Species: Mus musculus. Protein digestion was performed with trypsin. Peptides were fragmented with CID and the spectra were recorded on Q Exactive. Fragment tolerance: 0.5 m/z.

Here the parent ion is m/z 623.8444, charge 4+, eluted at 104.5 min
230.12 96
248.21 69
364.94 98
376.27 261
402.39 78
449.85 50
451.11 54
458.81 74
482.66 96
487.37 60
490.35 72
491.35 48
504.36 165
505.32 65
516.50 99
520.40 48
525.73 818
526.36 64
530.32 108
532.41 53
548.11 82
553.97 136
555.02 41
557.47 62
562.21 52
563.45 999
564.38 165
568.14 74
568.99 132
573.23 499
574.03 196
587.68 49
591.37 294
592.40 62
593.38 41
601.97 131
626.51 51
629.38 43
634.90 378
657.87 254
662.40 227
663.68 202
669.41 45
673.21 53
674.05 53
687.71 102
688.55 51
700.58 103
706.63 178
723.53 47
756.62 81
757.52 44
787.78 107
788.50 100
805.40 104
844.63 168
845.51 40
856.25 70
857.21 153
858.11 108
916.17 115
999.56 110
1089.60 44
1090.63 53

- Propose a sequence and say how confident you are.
  [TMT6plex]-QK[TMT6plex]YEETHAELE[Methyl]ASQK[TMT6plex] (confidence 90%)

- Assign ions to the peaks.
  376.27 -> y1 +K[TMT6plex] | 504.36 -> y2 +Q | 591.37 -> y3 +S | 662.40 -> y4 +A | 805.40 -> y5 +E[Methyl] | 568.99 -> b5 2+ | 723.53 -> b8 2+ +THA | 482.66 -> b8 3+ | 787.78 -> b9 2+ +E | 525.73 -> b9 3+ | 844.63 -> b10 2+ +L | 563.45 -> b10 3+ | 916.17 -> b11 2+ +E[Methyl] | 634.90 -> b12 3+ +A | 663.68 -> b13 3+ +S | 487.37 -> y2-NH3 | 706.63 -> b14 3+ or y14-H2O 3+ | 505.32 -> y2 iso1 | 592.40 -> y3 iso1

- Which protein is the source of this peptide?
  Myosin-2 (Myh2, G3UW82), residues 1465 to 1479; it is shared, with other genes numbering 1.

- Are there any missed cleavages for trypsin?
  Count: 1. Location: after K2.